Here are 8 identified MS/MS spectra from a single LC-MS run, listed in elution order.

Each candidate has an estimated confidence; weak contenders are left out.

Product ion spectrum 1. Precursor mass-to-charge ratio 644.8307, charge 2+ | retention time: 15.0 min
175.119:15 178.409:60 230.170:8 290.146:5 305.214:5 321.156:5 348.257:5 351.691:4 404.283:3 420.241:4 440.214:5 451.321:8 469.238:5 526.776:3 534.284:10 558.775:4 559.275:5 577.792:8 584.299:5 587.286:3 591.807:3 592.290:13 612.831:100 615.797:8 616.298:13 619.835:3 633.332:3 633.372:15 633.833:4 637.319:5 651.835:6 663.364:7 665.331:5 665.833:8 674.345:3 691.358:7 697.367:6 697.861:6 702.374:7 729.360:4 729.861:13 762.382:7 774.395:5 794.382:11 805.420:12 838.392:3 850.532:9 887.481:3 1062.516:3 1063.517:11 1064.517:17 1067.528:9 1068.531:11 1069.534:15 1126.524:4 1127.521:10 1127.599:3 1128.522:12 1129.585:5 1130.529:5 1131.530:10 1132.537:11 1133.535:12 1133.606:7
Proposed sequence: [TMTpro]-DGDVM[Oxidation]LYR
Confidence in the match: probable, 90%
Could also be: -
Mods: a TMTpro tag on the N-terminus and oxidation on M5
Intensity explained: 35%
From protein: tRNA (34-2'-O)-methyltransferase regulator WDR6 (WDR6, Q9NNW5)
Fragment annotation:
prec-CH4SO++: 612.831
y5-CH4SO: 633.372
y1: 175.119
b3: 592.290
y7-CH4SO: 805.420
y6-H2O: 794.382
a4: 663.364
b4: 691.358
y5: 697.367
intact tag: 305.214
b5-CH4SO: 774.395
y2-NH3: 321.156
b1: 420.241
b6-CH4SO: 887.481
b5: 838.392

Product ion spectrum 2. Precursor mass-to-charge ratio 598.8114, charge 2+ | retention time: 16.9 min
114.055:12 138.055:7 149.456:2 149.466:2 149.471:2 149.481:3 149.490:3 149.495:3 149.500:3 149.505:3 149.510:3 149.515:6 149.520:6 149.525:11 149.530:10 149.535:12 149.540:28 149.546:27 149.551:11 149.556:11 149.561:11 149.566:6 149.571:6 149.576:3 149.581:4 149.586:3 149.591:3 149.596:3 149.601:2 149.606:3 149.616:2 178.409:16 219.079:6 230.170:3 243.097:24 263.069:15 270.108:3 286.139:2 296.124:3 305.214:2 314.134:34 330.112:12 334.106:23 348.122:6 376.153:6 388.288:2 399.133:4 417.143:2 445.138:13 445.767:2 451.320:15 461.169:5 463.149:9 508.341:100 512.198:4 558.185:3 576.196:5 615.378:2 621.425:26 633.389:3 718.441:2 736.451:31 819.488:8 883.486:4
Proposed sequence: [Acetyl]-AEAM[Oxidation]DLGK[TMTpro]
Confidence in the match: secure, 99%
Could also be: -
Mods: acetylation on the N-terminus, oxidation on M4 and a TMTpro tag on K8
Intensity explained: 59%
From protein: Telomeric repeat-binding factor 2-interacting protein 1 (TERF2IP, Q9NYB0)
Fragment annotation:
y2: 508.341
b3: 314.134
y4: 736.451
y3: 621.425
b2: 243.097
internal-AM[Oxidation]D: 334.106
y1: 451.320
internal-M[Oxidation]D: 263.069
internal-EAM[Oxidation]-H2O: 330.112
b1: 114.055
internal-EAM[Oxidation]D: 463.149
y5-CH4SO: 819.488
internal-EAM[Oxidation]: 348.122
internal-M[Oxidation]DL: 376.153
internal-AM[Oxidation]: 219.079
b5: 576.196
b4: 461.169
y5: 883.486
b5-CH4SO: 512.198
b3-H2O: 296.124
b5-H2O: 558.185
a3: 286.139
intact tag: 305.214
y4-H2O: 718.441

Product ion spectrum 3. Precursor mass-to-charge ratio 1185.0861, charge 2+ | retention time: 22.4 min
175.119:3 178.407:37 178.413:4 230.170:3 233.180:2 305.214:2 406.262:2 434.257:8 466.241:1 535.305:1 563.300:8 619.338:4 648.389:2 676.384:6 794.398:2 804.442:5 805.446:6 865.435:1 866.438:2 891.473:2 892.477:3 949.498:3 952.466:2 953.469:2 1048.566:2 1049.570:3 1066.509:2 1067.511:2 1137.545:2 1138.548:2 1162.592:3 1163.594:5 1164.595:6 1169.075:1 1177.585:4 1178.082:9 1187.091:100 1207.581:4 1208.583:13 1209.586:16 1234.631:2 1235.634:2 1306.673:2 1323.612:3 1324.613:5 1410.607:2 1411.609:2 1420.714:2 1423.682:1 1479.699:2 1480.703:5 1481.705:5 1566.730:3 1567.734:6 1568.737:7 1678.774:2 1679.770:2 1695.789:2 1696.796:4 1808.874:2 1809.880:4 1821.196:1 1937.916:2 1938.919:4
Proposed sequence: [TMTpro]-EELQSGVDAANSAAQQYQR
Confidence in the match: probable, 90%
Could also be: -
Mods: a TMTpro tag on the N-terminus
Intensity explained: 13%
From protein: Ras GTPase-activating-like protein IQGAP1 (IQGAP1, P46940)
Fragment annotation:
b1: 434.257
b2: 563.300
b3: 676.384
b4: 804.442
y11: 1207.581
y1: 175.119
b8: 1162.592
intact tag: 305.214
b5: 891.473
a3: 648.389
a1: 406.262
y3: 466.241
a2: 535.305

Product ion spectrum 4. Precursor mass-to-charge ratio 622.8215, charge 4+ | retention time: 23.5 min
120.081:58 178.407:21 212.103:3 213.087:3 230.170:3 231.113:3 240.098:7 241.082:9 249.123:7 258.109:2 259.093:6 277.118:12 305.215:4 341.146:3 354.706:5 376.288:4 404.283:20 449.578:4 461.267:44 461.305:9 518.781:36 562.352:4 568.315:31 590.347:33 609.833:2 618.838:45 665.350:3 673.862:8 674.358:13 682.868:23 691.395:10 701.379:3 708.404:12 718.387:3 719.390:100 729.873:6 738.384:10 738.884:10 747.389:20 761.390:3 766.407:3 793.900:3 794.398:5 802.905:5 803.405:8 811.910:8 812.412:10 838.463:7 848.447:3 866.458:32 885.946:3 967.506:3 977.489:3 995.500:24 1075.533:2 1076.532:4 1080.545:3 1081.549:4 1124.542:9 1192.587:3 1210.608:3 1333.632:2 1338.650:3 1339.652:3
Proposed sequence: [TMTpro]-VGEEFEEQTVDGRPC[Carbamidomethyl]K[TMTpro]
Confidence in the match: secure, 99%
Could also be: -
Mods: a TMTpro tag on the N-terminus, carbamidomethylation on C15 and a TMTpro tag on K16
Intensity explained: 87%
From protein: Cellular retinoic acid-binding protein 2 (CRABP2, P29373)
Fragment annotation:
b4: 719.390
imm(F): 120.081
y8++: 618.838
y5++: 461.267
y6++: 518.781
b3: 590.347
b5: 866.458
y7++: 568.315
b6: 995.500
y9++: 682.868
b1: 404.283
y10++: 747.389
y9-NH3++: 674.358
y3: 708.404
internal-EF: 277.118
a4: 691.395
y11++ 13C: 812.412
y10-H2O++ 13C: 738.884
y10-H2O++: 738.384
b7: 1124.542
b2: 461.305
internal-EE-H2O: 241.082
y9-H2O++: 673.862
y11-NH3++: 803.405
y11++: 811.910
a5: 838.463
internal-EQ-H2O: 240.098
internal-EF-CO: 249.123
internal-EE: 259.093
y3++: 354.706
y11-H2O++: 802.905
a3: 562.352
intact tag: 305.215
a1: 376.288
a6: 967.506
b4-H2O: 701.379
b5-H2O: 848.447
b6-H2O: 977.489
internal-EQ: 258.109
y8-H2O++: 609.833

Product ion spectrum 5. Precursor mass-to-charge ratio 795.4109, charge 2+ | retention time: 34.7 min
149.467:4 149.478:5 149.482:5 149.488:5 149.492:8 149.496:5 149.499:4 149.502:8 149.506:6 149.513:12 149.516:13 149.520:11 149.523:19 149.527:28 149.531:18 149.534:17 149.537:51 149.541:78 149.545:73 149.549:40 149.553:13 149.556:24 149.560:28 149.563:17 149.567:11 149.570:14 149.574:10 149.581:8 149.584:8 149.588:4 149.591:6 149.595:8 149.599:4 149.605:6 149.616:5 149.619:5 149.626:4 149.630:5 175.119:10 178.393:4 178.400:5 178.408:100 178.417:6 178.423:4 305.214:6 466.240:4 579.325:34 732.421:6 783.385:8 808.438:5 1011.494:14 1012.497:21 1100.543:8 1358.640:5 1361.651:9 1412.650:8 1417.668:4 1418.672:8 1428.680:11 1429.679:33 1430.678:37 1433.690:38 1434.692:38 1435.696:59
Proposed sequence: [TMTpro]-GEYEIDIAGYR
Confidence in the match: probable, 90%
Could also be: -
Mods: a TMTpro tag on the N-terminus
Intensity explained: 7%
From protein: Pyruvate dehydrogenase phosphatase regulatory subunit, mitochondrial (PDPR, Q8NCN5)
Fragment annotation:
y5: 579.325
b6: 1011.494
y1: 175.119
b4: 783.385
intact tag: 305.214
y4: 466.240

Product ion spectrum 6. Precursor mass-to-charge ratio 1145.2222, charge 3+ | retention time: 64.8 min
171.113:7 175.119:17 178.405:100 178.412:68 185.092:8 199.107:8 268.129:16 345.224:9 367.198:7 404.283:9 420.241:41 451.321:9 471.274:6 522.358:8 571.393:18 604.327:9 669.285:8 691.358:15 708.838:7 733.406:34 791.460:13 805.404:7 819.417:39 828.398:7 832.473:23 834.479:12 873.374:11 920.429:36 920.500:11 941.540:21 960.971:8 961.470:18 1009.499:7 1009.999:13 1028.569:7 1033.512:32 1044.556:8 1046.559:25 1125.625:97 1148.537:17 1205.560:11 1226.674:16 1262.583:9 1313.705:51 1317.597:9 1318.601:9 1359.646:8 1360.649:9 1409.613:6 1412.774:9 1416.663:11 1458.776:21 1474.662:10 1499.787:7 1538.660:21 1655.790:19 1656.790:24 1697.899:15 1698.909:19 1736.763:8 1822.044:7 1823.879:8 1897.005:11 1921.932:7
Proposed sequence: [TMTpro]-GEAEQPGGSGGQGPPPAPQLTETLGFYESDR
Confidence in the match: probable, 90%
Could also be: -
Mods: a TMTpro tag on the N-terminus
Intensity explained: 21%
From protein: Transmembrane anterior posterior transformation protein 1 homolog (TAPT1, Q6NXT6)
Fragment annotation:
b5: 819.417
y14 13C: 1656.790
y14: 1655.790
y17++ 13C: 961.470
y1: 175.119
b4: 691.358
y18++ 13C: 1009.999
y7: 873.374
b13: 1416.663
y11 13C: 1318.601
y11: 1317.597
b12 13C: 1360.649
y5: 669.285
b12: 1359.646
y17++: 960.971
y16: 1823.879
y18++: 1009.499
y14++: 828.398
Probable co-eluting peptide: [TMTpro]-DPSSNDINGGM[Oxidation]EPTPSTVSTPSPSADLLGLR (3+, m/z 1144.90): y3 345.224, y5 571.393, b3 604.327, b5 805.404, b6 920.429, y9 941.540, y10 1028.569, b7 1033.512, y11 1125.625, y12 1226.674, y13 1313.705, y14 1412.774, y17 1697.899

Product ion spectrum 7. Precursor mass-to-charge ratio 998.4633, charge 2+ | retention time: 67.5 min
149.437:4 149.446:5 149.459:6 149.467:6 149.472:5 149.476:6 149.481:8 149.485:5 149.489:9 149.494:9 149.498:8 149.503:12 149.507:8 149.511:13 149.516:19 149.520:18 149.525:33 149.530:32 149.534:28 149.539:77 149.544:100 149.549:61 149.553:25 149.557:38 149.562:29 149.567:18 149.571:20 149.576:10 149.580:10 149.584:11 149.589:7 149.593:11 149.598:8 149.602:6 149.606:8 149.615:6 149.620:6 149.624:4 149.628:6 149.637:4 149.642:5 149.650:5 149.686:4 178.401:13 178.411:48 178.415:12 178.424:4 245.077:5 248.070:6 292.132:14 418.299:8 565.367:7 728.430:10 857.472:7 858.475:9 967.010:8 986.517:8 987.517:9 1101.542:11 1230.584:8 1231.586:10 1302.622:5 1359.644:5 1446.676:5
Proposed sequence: [TMTpro]-LFYEEDEAGSATSC[Carbamidomethyl]L
Confidence in the match: probable, 90%
Could also be: -
Mods: a TMTpro tag on the N-terminus and carbamidomethylation on C14
Intensity explained: 10%
From protein: Tumor necrosis factor receptor superfamily member 10D (TNFRSF10D, Q9UBN6)
Fragment annotation:
y2: 292.132
b6: 1101.542
b7 13C: 1231.586
b3: 728.430
b5 13C: 987.517
b5: 986.517
b7: 1230.584
b1: 418.299
b2: 565.367
b4: 857.472

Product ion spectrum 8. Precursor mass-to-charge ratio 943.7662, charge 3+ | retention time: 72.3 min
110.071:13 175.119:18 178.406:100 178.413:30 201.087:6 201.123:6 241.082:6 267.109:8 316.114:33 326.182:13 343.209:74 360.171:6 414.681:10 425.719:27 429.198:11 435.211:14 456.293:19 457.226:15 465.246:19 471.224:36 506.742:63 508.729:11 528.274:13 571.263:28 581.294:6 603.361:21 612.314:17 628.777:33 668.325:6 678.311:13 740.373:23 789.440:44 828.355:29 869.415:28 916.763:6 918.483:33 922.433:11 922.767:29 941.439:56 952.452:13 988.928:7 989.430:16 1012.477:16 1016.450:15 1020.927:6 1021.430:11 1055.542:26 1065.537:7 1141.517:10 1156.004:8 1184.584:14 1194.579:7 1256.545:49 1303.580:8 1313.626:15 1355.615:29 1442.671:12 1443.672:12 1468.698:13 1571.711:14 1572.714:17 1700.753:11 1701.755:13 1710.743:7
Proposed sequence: [TMTpro]-C[Carbamidomethyl]FQEM[Oxidation]LEEEEEHEWFIPAR
Confidence in the match: secure, 99%
Could also be: -
Mods: a TMTpro tag on the N-terminus, carbamidomethylation on C1 and oxidation on M5
Intensity explained: 45%
From protein: Polyadenylate-binding protein-interacting protein 2 (PAIP2, Q9BPZ3)
Fragment annotation:
y3: 343.209
y6: 789.440
y7: 918.483
prec-CH4SO+++ 13C: 922.767
b4: 869.415
y8: 1055.542
b3: 740.373
y5: 603.361
b1: 465.246
y4: 456.293
y1: 175.119
y12 13C: 1572.714
b2: 612.314
b5: 1016.450
y10: 1313.626
y9: 1184.584
y12: 1571.711
imm(H): 110.071
b5-CH4SO: 952.452
y8++: 528.274
y13 13C: 1701.755
y3-NH3: 326.182
y11 13C: 1443.672
y11: 1442.671
prec-CH4SO+++: 922.433
y13: 1700.753
b13++ 13C: 1021.430
b11-CH4SO: 1710.743
b7-CH4SO: 1194.579
b6-CH4SO: 1065.537
b13++: 1020.927

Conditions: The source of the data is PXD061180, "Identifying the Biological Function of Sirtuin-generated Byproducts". Sampled organism(s): Homo sapiens. Sample conditions: strain: HCT116; material: cell lysate; extract: soluble fraction after 48-58 °C heat gradient; multiplexed treatments: water control, O-acetyl-ADP-ribose, ADP-ribose, nicotinamide, NAD, AMP (1 mM each). For digestion, trypsin was used. For these measurements the instrument was Orbitrap Fusion Lumos and fragmentation was done by HCD.